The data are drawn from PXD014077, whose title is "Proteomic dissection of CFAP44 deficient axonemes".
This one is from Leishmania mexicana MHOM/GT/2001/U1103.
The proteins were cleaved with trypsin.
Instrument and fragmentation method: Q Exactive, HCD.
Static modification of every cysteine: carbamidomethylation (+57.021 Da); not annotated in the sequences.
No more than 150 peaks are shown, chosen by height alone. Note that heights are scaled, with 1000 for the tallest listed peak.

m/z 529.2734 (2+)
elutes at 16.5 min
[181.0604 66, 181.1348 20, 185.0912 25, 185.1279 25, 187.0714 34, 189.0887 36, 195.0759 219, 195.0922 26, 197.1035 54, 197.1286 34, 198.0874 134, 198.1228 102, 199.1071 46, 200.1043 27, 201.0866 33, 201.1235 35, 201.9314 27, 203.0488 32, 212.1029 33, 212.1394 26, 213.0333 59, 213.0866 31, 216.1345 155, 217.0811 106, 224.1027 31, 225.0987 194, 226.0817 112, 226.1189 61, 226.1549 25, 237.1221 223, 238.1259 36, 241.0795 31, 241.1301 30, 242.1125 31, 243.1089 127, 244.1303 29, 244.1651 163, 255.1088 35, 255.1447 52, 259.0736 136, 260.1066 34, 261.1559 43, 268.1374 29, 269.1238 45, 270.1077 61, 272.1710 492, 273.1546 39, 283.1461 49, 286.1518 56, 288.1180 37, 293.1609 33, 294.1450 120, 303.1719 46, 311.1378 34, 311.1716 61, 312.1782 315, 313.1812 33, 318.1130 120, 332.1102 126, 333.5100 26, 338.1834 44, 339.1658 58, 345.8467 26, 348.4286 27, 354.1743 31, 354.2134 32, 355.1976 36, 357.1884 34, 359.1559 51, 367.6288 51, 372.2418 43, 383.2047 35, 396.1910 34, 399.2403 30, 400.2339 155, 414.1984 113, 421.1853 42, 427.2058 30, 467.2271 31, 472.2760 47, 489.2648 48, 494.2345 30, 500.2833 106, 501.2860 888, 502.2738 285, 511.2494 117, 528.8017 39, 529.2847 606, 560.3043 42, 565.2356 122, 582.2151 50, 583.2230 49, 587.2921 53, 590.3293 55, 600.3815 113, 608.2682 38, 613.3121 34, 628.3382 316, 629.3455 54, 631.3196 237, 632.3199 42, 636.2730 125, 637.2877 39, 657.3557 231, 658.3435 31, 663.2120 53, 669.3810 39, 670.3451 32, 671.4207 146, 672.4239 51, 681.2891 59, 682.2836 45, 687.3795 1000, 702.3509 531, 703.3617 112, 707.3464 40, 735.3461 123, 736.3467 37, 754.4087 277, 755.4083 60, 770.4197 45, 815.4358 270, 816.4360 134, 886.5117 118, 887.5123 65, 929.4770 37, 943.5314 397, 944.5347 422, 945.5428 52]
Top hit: QNIAEAQQR
Assignment confidence: 0.99
Modified residues: none; Precursor mass error: +1.0 ppm; Matched intensity: 17%; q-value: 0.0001; Observed mass: 1056.532 Da; Residues whose order the peaks leave open: A6-Q7, Q8-R9
Assignments:
mz,ion
303.1719,y2
502.2738,y4
631.3196,y5
702.3509,y6
815.4358,y7
929.4770,y8
243.1089,b2
286.1518,y2-NH3
613.3121,y5-H2O
225.0987,b2-H2O
226.0817,b2-NH3
338.1834,b3-H2O
339.1658,b3-NH3
632.3199,y5 iso1
816.4360,y7 iso1